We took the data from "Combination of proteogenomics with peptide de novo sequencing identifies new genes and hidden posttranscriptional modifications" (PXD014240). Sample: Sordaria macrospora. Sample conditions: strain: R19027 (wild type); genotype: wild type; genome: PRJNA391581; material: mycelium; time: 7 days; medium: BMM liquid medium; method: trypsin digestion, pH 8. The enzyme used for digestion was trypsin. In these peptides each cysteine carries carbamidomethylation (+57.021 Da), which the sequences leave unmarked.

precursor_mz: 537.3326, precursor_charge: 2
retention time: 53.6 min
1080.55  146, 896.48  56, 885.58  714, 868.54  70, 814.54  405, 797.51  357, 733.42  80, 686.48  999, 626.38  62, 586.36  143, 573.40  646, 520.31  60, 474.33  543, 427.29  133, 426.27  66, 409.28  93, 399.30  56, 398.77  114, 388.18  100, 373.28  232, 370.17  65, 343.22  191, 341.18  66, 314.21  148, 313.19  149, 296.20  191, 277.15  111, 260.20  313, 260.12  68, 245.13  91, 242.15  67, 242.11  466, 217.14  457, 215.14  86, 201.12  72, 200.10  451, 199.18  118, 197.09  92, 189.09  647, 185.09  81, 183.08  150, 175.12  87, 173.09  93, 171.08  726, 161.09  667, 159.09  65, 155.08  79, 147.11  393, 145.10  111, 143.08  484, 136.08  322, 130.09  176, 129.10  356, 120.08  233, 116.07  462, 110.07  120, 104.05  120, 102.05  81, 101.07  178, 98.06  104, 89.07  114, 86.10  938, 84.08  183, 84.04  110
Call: STAQLVTLLK (prob. 99%)
Mods: none
Formula: C48H88N12O15
Matched intensity: 72%
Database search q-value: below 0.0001
From protein: TPR repeat-containing protein (SMACR_07281, A0A8S8ZLY3)
Protein positions: 958-967
Precursor neutral mass: 1072.651 Da
Order taken from the database: S1-T2
Matched peaks:
1080.55  146 <unassigned>, 896.48  56 <unassigned>, 885.58  714 <y8>, 868.54  70 <y8-NH3>, 814.54  405 <y7>, 797.51  357 <y7-NH3>, 733.42  80 <unassigned>, 686.48  999 <y6>, 626.38  62 <unassigned>, 586.36  143 <unassigned>, 573.40  646 <y5>, 520.31  60 <unassigned>, 474.33  543 <y4>, 427.29  133 <int LVTL>, 426.27  66 <unassigned>, 409.28  93 <unassigned>, 399.30  56 <unassigned>, 398.77  114 <y7-H2O²⁺>, 388.18  100 <b4>, 373.28  232 <y3>, 370.17  65 <b4-H2O>, 343.22  191 <unassigned>, 341.18  66 <unassigned>, 314.21  148 <int LVT>, 313.19  149 <int AQL>, 296.20  191 <int LVT-H2O>, 277.15  111 <unassigned>, 260.20  313 <y2>, 260.12  68 <b3>, 245.13  91 <unassigned>, 242.15  67 <int QL>, 242.11  466 <b3-H2O>, 217.14  457 <unassigned>, 215.14  86 <int TL>, 201.12  72 <int VT>, 200.10  451 <int AQ>, 199.18  118 <unassigned>, 197.09  92 <unassigned>, 189.09  647 <b2>, 185.09  81 <unassigned>, 183.08  150 <unassigned>, 175.12  87 <unassigned>, 173.09  93 <int TA>, 171.08  726 <b2-H2O>, 161.09  667 <a2>, 159.09  65 <unassigned>, 155.08  79 <int TA-H2O>, 147.11  393 <y1>, 145.10  111 <int TA-CO>, 143.08  484 <unassigned>, 136.08  322 <unassigned>, 130.09  176 <y1-NH3>, 129.10  356 <y1-H2O>, 120.08  233 <unassigned>, 116.07  462 <unassigned>, 110.07  120 <unassigned>, 104.05  120 <unassigned>, 102.05  81 <unassigned>, 101.07  178 <immonium Q>, 98.06  104 <unassigned>, 89.07  114 <unassigned>, 86.10  938 <immonium L/I>, 84.08  183 <immonium K-NH3>, 84.04  110 <immonium Q-NH3>